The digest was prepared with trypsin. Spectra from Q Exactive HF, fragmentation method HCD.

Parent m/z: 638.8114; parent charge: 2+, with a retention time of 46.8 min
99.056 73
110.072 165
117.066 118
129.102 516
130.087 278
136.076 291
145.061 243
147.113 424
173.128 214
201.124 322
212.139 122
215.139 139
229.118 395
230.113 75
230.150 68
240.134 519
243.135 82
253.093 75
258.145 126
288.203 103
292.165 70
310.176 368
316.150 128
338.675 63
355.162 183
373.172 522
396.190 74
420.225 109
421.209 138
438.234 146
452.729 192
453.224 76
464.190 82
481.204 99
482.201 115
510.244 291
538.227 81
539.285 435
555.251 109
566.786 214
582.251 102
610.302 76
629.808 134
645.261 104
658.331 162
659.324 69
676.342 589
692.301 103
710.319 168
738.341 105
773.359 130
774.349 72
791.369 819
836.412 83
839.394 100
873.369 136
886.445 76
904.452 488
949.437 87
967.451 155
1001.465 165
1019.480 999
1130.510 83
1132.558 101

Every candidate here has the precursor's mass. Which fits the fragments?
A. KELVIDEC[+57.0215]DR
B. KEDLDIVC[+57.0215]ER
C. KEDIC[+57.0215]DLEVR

Choice B (KEDLDIVC[+57.0215]ER). How many b and y ions does each candidate match? 3 for A, 11 for B and 8 for C.

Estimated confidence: 0.98
Fragment ions:
- 464.190: y3+
- 676.342: y5+
- 338.675: y5++
- 791.369: y6+
- 396.190: y6++
- 904.452: y7+
- 452.729: y7++
- 1019.480: y8+
- 510.244: y8++
- 258.145: b2+
- 373.172: b3+
- 658.331: y5-H2O+
- 773.359: y6-H2O+
- 774.349: y6-NH3+
- 886.445: y7-H2O+
- 1001.465: y8-H2O+
- 1130.510: y9-H2O+
- 240.134: b2-H2O+
- 355.162: b3-H2O+
- 230.150: a2+
- 629.808: prec-H2O++
- 201.124: DL-CO internal
- 229.118: DL internal